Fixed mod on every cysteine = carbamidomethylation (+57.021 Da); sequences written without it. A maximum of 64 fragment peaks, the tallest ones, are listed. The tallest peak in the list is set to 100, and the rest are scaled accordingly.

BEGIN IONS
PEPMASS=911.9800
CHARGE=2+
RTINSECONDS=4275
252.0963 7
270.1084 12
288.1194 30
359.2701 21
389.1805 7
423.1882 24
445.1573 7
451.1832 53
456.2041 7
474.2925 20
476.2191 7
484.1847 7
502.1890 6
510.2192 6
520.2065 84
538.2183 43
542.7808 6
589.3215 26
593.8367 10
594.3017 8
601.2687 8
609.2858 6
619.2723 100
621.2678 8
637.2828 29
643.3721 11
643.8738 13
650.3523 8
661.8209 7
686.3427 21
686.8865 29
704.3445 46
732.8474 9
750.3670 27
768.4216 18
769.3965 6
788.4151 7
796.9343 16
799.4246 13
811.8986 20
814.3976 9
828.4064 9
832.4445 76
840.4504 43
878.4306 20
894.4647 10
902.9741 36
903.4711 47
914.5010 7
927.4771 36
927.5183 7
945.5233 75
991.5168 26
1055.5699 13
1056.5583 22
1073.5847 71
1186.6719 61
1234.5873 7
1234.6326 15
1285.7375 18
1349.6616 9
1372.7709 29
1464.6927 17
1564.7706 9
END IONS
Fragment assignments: y3 +VLK at 359.27, y4 +D at 474.29, y5 +D at 589.32, y6 +D at 704.34, y7 +K at 832.44, y8 +L at 945.52, y9 +Q at 1073.58, y10 +L at 1186.67, y10^2 at 593.84, y11 +V at 1285.74, y11^2 at 643.37, y12 +S at 1372.77, y12^2 at 686.89, y13^2 +Y at 768.42, y14^2 +G at 796.93, y15^2 +S at 840.45, b3 +(+42.01)-TSG at 288.12, b4 +Y at 451.18, b5 +S at 538.22, b6 +V at 637.28, b7 +L at 750.37, b8 +Q at 878.43, b9 +L at 991.52, b11 +KD at 1234.63, b12 +D at 1349.66, b13 +D at 1464.69, b13^2 at 732.85, y6-18 at 686.34, y8-18 at 927.52, y9-18 at 1055.57, y9-17 at 1056.56, y14-17^2 at 788.42, b3-18 at 270.11, b5-18 at 520.21, b6-18 at 619.27, a4 at 423.19, a5 at 510.22, a6 at 609.29, prec-18^2 at 902.97, prec-17^2 at 903.47, int. DDDV at 445.16, y11^2 isotope at 643.87
ID: (+42.01)-TSGYSVLQLKDDDVLK, 99%
Modified residues: acetylation on the N-terminus
Chemical formula: C80H131N19O29
Precursor error: +5.2 ppm
Share of listed intensity explained: 86%
Cleavages seen: 13 of 15

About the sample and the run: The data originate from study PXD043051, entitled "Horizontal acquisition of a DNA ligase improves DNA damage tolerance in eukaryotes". Sampled organism(s): Adineta vaga. Sample details: material: whole animal soluble protein extract. Digested with trypsin. Instrument | timsTOF Pro.